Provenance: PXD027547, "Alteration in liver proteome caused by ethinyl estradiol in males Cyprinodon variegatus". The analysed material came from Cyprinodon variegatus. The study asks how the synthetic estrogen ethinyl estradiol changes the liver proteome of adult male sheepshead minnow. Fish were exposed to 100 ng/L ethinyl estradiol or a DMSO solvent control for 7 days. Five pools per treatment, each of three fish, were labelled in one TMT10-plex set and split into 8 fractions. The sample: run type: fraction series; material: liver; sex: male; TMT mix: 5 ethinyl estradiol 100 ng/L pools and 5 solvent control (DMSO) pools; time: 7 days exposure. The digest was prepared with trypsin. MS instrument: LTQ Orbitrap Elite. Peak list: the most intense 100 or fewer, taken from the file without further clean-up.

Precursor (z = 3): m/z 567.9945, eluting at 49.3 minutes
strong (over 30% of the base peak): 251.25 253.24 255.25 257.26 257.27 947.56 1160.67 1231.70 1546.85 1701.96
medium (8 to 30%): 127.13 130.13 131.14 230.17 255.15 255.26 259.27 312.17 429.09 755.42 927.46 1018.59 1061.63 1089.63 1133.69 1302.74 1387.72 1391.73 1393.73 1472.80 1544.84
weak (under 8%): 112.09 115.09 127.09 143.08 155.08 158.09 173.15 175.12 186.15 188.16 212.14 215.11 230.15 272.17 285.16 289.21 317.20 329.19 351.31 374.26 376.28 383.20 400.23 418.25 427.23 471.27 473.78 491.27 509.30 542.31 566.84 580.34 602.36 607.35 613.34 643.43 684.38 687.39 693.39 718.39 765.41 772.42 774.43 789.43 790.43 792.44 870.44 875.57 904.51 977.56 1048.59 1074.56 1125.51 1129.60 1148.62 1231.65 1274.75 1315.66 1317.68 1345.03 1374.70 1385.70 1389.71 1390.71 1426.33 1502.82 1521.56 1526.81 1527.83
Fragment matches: y1 (175.12) | y2 (272.17) | y3 (329.19) | y4 (400.23) | y5 (471.27) | y6 (542.31) | y7 (613.34) | y8 (684.38) | y11++ (607.35) | b6 (1018.59) | b7 (1089.63) | b8 (1160.67) | b9 (1231.70) | b10 (1302.74) | b11++ (687.39) | y1-NH3 (158.09) | y2-NH3 (255.15) | y3-NH3 (312.17) | y4-NH3 (383.20) | b13-H2O++ (755.42) | a7 (1061.63) | a10 (1274.75) | parent (1701.96) | int(AAAA) (285.16) | Imm-R-NH3 (112.09) | intact tag (230.17) | reporter ion (127.13) | reporter ion (130.13) | reporter ion (131.14)
Candidate sequences:
* (+229.16)-ASTK(+229.16)GDAAAAAGPR (probable)
* (+229.16)-SATK(+229.16)GDAAAAAGPR (unlikely)
The order of two neighbouring residues is in doubt.
Modified residues: a TMT 6/10/11-plex tag on the N-terminus and a TMT 6/10/11-plex tag on K4; Formula: C66[13C]8H126N20[15N]2O23; Intensity explained: 34%; Cleavages seen: 9 of 13; Source protein: Microsomal triglyceride transfer protein (A0A3Q2CVG4); Organism: Cyprinodon variegatus; Observed mass: 1700.962 Da; Termini: one end was not made by the enzyme; Order not fixed by the main ion series: A1-T3, K4-D6